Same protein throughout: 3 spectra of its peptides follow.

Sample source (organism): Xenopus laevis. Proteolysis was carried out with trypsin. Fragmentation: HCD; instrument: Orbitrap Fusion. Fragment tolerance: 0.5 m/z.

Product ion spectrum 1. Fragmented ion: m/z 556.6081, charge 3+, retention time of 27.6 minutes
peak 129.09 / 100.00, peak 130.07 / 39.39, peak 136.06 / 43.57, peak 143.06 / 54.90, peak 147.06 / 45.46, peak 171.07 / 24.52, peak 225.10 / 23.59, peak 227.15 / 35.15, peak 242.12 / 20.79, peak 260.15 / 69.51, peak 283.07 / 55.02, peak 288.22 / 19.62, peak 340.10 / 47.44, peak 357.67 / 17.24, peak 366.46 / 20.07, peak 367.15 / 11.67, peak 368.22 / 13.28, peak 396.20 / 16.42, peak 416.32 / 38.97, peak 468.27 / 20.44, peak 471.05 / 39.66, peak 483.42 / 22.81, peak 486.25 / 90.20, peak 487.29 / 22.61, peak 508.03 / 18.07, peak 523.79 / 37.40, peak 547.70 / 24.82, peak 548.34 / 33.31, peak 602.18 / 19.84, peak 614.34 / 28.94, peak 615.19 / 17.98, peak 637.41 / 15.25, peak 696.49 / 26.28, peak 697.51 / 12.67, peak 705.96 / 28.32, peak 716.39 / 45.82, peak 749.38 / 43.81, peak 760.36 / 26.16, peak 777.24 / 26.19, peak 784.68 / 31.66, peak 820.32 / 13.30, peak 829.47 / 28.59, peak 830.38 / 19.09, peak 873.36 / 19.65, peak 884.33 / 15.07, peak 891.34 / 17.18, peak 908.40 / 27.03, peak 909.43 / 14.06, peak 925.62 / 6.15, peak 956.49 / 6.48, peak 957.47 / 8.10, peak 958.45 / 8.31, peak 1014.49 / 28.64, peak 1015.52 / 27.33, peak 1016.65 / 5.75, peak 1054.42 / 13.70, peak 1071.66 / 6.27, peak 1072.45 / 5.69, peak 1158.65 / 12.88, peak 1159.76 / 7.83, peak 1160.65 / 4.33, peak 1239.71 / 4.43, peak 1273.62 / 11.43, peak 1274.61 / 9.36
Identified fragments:
147.06: y1 +K
260.15: y2 +L
486.25: y4 +PE
614.34: y5 +K
908.40: y7 +MY
1071.66: y8 +Y
1158.65: y9 +S
1273.62: y10 +D
637.41: y10^2
705.96: y11^2 +H
471.05: y11^3
749.38: y12^2 +S
784.68: y13^2 +A
523.79: y13^3
171.07: b2 +VA
891.34: b8
1054.42: b9 +Y
508.03: b13^3
129.09: y1-H2O
242.12: y2-H2O
468.27: y4-H2O
873.36: b8-H2O
143.06: a2
367.15: a4
760.36: b7 or y6-NH3
136.06: immonium Y
487.29: y4 iso1
909.43: y7 iso1
1159.76: y9 iso1
1274.61: y10 iso1
Call: VASHDSYMYKPELK 99%

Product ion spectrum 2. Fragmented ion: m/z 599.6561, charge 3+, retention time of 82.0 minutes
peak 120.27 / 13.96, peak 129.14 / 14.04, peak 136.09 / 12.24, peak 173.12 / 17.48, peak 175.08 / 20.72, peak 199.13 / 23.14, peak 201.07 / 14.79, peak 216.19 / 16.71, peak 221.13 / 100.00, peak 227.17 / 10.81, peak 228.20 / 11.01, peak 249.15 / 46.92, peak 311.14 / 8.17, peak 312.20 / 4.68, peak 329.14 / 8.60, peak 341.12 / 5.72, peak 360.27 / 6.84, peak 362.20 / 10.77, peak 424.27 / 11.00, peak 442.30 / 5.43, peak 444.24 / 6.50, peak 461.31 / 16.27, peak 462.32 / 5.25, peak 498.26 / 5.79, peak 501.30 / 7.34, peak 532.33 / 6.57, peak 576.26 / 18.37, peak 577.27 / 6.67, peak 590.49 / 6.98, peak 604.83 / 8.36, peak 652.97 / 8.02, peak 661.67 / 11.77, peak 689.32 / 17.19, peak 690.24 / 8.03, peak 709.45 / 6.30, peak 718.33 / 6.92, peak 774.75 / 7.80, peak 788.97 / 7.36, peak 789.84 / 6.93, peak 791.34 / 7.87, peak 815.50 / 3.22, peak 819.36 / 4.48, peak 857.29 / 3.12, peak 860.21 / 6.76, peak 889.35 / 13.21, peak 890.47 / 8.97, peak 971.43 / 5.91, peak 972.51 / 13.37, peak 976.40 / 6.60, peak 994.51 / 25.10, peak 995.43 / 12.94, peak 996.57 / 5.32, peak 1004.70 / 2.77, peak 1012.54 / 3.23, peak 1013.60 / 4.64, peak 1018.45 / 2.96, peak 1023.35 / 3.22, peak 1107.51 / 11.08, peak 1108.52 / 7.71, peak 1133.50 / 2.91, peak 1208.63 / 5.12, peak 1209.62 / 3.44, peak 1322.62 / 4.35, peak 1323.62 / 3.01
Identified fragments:
175.08: y1 +R
360.27: y3 +GK
461.31: y4 +T
576.26: y5 +D
689.32: y6 +L
994.51: y8 +SW[Dioxidation]
1107.51: y9 +I
1208.63: y10 +T
604.83: y10^2
1322.62: y11 +N
661.67: y11^2
718.33: y12^2 +L
249.15: b2 +TF
362.20: b3 +I
444.24: y4-NH3
652.97: y11-H2O^2
709.45: y12-H2O^2
221.13: a2
462.32: y4 iso1
577.27: y5 iso1
690.24: y6 iso1
995.43: y8 iso1
1209.62: y10 iso1
1323.62: y11 iso1
Call: TFILNTISW[Dioxidation]LDTGKR 90%

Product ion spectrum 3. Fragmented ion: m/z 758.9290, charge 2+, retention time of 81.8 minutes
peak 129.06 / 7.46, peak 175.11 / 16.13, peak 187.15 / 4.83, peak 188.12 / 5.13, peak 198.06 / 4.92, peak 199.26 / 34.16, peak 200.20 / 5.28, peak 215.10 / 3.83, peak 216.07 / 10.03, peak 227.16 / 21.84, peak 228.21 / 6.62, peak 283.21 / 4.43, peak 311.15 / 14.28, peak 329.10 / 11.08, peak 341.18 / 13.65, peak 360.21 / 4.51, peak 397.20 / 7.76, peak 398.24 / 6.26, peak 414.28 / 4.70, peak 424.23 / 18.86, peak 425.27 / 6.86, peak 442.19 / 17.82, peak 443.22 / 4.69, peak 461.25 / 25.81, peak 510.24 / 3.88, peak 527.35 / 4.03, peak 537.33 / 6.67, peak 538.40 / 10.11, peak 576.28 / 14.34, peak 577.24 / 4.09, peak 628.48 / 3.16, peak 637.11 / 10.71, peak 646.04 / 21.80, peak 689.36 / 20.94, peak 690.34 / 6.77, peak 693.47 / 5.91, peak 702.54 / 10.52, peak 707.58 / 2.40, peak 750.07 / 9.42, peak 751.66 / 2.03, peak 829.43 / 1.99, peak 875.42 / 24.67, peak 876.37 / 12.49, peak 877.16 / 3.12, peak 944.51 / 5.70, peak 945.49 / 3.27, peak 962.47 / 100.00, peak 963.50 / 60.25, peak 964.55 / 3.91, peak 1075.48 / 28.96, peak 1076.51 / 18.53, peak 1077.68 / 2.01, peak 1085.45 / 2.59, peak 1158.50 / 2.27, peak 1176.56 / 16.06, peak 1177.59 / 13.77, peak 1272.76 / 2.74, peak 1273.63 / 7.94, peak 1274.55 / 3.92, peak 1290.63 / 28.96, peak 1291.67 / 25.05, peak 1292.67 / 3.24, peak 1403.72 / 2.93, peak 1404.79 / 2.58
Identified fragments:
175.11: y1 +R
360.21: y3 +GK
461.25: y4 +T
576.28: y5 +D
689.36: y6 +L
875.42: y7 +W
962.47: y8 +S
1075.48: y9 +I
1176.56: y10 +T
1290.63: y11 +N
646.04: y11^2
1403.72: y12 +L
702.54: y12^2
227.16: b2 +IL
341.18: b3 +N
442.19: b4 +T
944.51: y8-H2O
1158.50: y10-H2O
1272.76: y11-H2O
1273.63: y11-NH3
424.23: b4-H2O
537.33: b5-H2O
199.26: a2
414.28: a4
527.35: a5
538.40: y9^2 or b5-NH3
750.07: p-H2O^2
577.24: y5 iso1
690.34: y6 iso1
876.37: y7 iso1
963.50: y8 iso1
1076.51: y9 iso1
1177.59: y10 iso1
1274.55: y11-NH3 iso1
1291.67: y11 iso1
1404.79: y12 iso1
Call: ILNTISWLDTGKR 99%

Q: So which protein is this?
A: TRPM8 channel-associated factor homolog (LOC108711268, A0A1L8GZZ1).

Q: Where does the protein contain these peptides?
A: VASHDSYMYKPELK (265-278), TFILNTISWLDTGKR (279-293), ILNTISWLDTGKR (281-293).

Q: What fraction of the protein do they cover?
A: 29 of 904 residues (3%).